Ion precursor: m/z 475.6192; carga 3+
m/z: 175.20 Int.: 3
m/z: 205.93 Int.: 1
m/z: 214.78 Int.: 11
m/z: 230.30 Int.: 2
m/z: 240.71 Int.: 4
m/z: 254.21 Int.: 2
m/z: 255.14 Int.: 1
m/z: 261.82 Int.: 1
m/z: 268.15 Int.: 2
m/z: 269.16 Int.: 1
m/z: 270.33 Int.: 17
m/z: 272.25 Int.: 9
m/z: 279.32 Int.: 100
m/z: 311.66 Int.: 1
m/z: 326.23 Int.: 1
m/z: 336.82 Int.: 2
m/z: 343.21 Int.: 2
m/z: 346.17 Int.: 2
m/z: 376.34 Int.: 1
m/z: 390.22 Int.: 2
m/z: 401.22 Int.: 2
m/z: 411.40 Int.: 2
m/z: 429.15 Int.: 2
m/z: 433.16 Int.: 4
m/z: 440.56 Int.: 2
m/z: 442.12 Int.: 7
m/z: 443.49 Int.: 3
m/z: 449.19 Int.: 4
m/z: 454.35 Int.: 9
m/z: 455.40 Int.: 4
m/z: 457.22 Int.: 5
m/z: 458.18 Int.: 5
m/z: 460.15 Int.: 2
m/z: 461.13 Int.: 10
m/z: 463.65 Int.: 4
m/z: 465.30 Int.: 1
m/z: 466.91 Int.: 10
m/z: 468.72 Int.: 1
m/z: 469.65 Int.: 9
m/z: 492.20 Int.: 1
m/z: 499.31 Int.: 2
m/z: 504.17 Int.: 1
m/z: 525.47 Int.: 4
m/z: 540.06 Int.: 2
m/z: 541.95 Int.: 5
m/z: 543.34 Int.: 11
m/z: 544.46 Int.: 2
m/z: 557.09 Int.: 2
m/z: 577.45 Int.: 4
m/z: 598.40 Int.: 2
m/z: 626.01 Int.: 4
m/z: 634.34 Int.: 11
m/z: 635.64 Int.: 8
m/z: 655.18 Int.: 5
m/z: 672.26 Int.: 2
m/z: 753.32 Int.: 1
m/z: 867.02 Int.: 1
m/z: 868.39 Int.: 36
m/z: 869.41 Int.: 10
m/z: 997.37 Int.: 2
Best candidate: (+229.16)-IVTPLDERPR (prob. 0.99)
Chemical formula: C60[13C]4H110N17[15N]O18
Error: +0.5 ppm
Explained intensity: 57%
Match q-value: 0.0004
Neutral mass: 1423.836 Da
Residues the ladder does not order: V2-T3, P4-D6
Assigned peaks: 175.20: y1, 214.78: y3++, 254.21: y2-H2O, 272.25: y2, 279.32: y4++, 343.21: b1, 469.65: parent-H2O+++, 541.95: y9++, 543.34: b3, 544.46: b3 13C, 577.45: b8++, 626.01: b9++, 868.39: b6, 869.41: b6 13C

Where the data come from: This one is from Mus musculus. The digest was prepared with trypsin. Fragmentation type: CID. MS2 resolution: low (0.5 m/z tolerance).